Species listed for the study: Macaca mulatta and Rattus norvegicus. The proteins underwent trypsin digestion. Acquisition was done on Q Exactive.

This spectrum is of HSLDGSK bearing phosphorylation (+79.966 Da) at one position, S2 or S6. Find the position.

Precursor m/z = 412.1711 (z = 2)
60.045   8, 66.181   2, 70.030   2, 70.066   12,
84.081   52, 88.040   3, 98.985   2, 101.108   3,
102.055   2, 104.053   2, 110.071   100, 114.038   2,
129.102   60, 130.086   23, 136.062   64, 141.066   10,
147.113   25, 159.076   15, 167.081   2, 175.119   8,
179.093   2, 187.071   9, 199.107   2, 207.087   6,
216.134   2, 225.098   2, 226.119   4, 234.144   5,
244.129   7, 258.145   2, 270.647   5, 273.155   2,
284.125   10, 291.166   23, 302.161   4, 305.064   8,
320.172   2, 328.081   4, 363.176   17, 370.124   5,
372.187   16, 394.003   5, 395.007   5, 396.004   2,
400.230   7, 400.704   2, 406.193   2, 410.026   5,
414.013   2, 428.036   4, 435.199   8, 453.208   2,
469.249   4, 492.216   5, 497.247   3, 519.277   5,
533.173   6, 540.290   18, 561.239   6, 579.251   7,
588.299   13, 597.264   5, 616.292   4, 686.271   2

The site of modification is S2; the peptide is HS(ph)LDGSK. There is a fit between y3 at 291.166, b2 at 305.064 and b4 at 533.173 and S2, and none between y3 at 291.166, b2 at 305.064 and b4 at 533.173 and S6.

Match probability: 0.99
Assigned peaks:
60.045  immonium S
84.081  immonium K-NH3
88.040  immonium D
101.108  immonium K
110.071  immonium H
129.102  y1-H2O
130.086  y1-NH3
147.113  y1
207.087  b2-H3PO4
216.134  y2-H2O
234.144  y2
273.155  y3-H2O
291.166  y3
305.064  b2
320.172  b3-H3PO4
406.193  y4
435.199  b4-H3PO4
492.216  b5-H3PO4
519.277  y5
533.173  b4
579.251  b6-H3PO4
588.299  y6-H3PO4
686.271  y6